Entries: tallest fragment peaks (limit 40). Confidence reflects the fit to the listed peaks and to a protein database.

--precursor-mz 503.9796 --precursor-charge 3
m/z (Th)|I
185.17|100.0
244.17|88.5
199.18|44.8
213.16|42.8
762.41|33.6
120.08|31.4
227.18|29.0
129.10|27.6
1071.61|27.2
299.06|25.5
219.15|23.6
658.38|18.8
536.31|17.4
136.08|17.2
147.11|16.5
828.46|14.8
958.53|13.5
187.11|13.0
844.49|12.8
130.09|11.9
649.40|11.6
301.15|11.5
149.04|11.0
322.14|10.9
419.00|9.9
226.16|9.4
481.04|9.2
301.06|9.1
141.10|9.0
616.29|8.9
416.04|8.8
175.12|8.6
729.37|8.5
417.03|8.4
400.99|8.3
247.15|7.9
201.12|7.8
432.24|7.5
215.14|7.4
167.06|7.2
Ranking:
* LVLILNK[Carboxymethyl]SDLVPK, probability 75%
What each peak is:
129.10: y1-H2O
130.09: y1-NH3
147.11: y1
185.17: a2
199.18: internal-LI-CO
213.16: b2
226.16: y2-H2O
227.18: internal-LI
244.17: y2
301.15: internal-NK[Carboxymethyl]
536.31: y9^2
649.40: y11^2
658.38: y6
844.49: y7
958.53: y8
1071.61: y9

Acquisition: Organism of origin: Homo sapiens. Sample details: material: immortalized podocytes, streptavidin pulldown; treatment: BioID bait Cdc42; genotype: wild type. Protease for the digest: trypsin. Spectra from Orbitrap Fusion.